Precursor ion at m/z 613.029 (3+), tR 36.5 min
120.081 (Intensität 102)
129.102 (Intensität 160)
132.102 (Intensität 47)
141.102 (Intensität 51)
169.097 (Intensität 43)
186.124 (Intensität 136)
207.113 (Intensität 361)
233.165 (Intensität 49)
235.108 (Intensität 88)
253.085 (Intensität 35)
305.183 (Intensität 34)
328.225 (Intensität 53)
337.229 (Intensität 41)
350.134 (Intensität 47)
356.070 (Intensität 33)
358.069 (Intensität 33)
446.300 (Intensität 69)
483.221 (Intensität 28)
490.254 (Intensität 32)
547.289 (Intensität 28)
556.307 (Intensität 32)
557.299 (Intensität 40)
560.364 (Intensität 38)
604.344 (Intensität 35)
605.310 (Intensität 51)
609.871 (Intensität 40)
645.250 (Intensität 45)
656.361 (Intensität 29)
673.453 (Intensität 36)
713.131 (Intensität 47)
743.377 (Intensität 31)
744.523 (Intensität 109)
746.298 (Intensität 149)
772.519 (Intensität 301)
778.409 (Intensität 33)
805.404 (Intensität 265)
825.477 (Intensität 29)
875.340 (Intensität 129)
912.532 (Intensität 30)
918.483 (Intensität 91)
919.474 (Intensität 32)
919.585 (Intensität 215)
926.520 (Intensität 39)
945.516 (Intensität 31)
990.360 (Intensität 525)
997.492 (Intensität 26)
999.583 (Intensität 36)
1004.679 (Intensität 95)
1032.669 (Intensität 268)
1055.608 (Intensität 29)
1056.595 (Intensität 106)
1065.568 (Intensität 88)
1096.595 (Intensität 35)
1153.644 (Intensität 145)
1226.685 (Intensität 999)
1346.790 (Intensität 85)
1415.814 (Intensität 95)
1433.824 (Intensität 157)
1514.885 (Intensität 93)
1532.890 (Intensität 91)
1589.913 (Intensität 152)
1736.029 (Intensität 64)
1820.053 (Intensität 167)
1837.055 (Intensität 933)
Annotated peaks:
ion	m/z
y3 +GKT	305.183
y8	805.404
y9 +L	918.483
y10 +F	1065.568
b4	560.364
b5 +L	673.453
b5^2+	337.229
b6 +V	772.519
b7 +F	919.585
b8 +L	1032.669
b10^2+ +GE	609.871
b11 +Q	1346.790
b12 +S	1433.824
b13 +V	1532.890
b14 +G	1589.913
b5-H2O^2+	328.225
b12-H2O	1415.814
b13-H2O	1514.885
a6	744.523
a8	1004.679
prec	1837.055
imm F	120.081
Likeliest peptide: RKFKLVFLGEQSVGKT, near certain
Elemental formula: C85H141N23O22; Share of listed intensity explained: 45%; Precursor neutral mass: 1836.065 Da; Residues whose order the peaks leave open: R1-K4, G9-E10, K15-T16

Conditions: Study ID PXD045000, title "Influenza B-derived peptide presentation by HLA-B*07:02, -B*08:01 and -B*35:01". Sample source (organism): Homo sapiens. The study identifies influenza B virus peptides presented by HLA-B*07:02, -B*08:01 and -B*35:01, using C1R B-lymphoblastoid cells transfected with each allele, infected with influenza B or left uninfected, and profiling HLA class I immunopeptidomes. This deposit holds the uninfected C1R.B*07:02 and C1R.B*35:01 samples, each split into 9 peptide fraction pools. A protease was not used on the sample before the peptides were measured. What were the spectra measured on? Q Exactive.